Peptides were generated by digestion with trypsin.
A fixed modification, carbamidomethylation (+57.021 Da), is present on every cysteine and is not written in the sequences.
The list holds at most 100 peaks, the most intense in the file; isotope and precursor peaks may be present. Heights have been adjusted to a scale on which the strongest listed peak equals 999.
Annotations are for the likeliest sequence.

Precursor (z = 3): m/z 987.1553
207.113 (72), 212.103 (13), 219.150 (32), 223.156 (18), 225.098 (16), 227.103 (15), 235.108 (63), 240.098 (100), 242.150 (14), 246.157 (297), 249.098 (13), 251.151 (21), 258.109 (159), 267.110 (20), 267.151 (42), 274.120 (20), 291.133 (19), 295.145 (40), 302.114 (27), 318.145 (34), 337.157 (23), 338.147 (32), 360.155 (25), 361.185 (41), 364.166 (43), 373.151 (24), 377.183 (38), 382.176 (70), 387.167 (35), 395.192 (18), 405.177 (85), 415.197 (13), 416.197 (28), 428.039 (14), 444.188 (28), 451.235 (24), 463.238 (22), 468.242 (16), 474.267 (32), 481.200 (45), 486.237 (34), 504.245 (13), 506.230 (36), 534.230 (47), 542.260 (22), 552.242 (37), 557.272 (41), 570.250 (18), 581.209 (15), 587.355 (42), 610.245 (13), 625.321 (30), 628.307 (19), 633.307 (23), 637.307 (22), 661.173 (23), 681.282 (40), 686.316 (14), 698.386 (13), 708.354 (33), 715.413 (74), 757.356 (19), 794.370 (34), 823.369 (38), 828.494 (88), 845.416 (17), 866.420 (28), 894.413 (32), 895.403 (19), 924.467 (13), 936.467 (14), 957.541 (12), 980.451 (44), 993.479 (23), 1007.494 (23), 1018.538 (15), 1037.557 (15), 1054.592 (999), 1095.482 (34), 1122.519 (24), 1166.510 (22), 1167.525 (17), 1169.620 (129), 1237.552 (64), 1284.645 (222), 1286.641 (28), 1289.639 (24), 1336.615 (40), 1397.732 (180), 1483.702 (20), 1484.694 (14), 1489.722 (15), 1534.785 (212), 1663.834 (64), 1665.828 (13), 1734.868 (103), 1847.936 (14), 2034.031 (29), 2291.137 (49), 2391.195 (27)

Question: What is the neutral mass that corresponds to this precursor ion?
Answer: Using (m/z − 1.00728) × 3, the mass is 2958.444 Da.

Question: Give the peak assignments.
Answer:
| m/z | ion |
|---|---|
| 1054.592 | y9 |
| 246.157 | y2 |
| 1284.645 | y11 |
| 1534.785 | y13 |
| 1397.732 | y12 |
| 258.109 | b3-H2O |
| 1169.620 | y10 |
| 1734.868 | y15 |
| 828.494 | y7 |
| 405.177 | b4-H2O |
| 715.413 | y6 |
| 207.113 | internal SF-CO |
| 382.176 | internal SFF |
| 1663.834 | y14 |
| 235.108 | internal SF |
| 2291.137 | y20 |
| 364.166 | internal SFF-H2O |
| 587.355 | y5 |
| 267.151 | internal FF-CO |
| 361.185 | y3 |
| 295.145 | internal FF |
| 552.242 | b5-H2O |
| 486.237 | internal ADWL |
| 474.267 | y4 |
| 338.147 | internal AEH |
| 2034.031 | y17 |
| 444.188 | internal AADW |
| 302.114 | internal DW |
| 373.151 | internal ADW |
| 251.151 | internal HI |
| 267.110 | internal EH |
| 274.120 | internal DW-CO |
| 223.156 | internal HI-CO |
| 1037.557 | y9-NH3 |
| 227.103 | internal PE |
| 242.150 | internal IQ |
| 1847.936 | y16 |
| 924.467 | y24+++ |
| 698.386 | y6-NH3 |
| 249.098 | internal EH-H2O |
| 415.197 | internal DWL |
| 957.541 | y8 |

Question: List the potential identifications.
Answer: STSFFVAADWLAEHIDDPEIQIIDAR, 99%